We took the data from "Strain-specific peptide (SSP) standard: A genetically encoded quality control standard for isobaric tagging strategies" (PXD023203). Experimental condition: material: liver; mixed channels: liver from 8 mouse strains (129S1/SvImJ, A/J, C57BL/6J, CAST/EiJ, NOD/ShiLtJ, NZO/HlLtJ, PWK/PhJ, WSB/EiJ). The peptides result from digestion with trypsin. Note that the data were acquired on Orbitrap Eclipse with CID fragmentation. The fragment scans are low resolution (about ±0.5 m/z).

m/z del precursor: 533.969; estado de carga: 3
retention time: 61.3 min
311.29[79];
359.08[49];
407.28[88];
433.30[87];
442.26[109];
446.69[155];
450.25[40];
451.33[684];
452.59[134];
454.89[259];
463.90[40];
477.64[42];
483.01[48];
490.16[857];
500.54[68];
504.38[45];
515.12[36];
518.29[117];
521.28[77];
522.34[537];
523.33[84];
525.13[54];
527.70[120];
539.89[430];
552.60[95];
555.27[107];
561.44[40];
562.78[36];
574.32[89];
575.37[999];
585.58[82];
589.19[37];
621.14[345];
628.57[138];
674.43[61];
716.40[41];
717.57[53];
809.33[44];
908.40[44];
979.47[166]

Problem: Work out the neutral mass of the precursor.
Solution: 1598.885 Da, obtained as 3 × (m/z − 1.00728).

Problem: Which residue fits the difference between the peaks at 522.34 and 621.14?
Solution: The gap equals 98.80 and corresponds to valine (V), which has a residue mass of 99.07.

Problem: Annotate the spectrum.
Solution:
mz,ion
451.33,y1 +K[+304.2071]
522.34,y2 +A
621.14,y3 +V
311.29,y3++
809.33,b4
908.40,b5 +V
454.89,b5++
979.47,b6 +A
490.16,b6++
539.89,b7++ +V
575.37,b8++ +A
433.30,y1-H2O
504.38,y2-H2O
523.33,y2 isotope

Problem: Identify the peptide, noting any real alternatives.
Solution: [+304.2071]-EEMDVAVAK[+304.2071]
P(correct): 0.99

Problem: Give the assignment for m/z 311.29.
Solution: The m/z 311.29 peak is y3++, meaning the last 3 residues (VAK), charge 2+.

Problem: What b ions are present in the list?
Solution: b4, b5, b6, b7 and b8.

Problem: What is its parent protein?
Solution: Bifunctional coenzyme A synthase (Coasy, Q9DBL7), residues 453 to 461.

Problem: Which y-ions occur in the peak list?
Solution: y1, y2 and y3.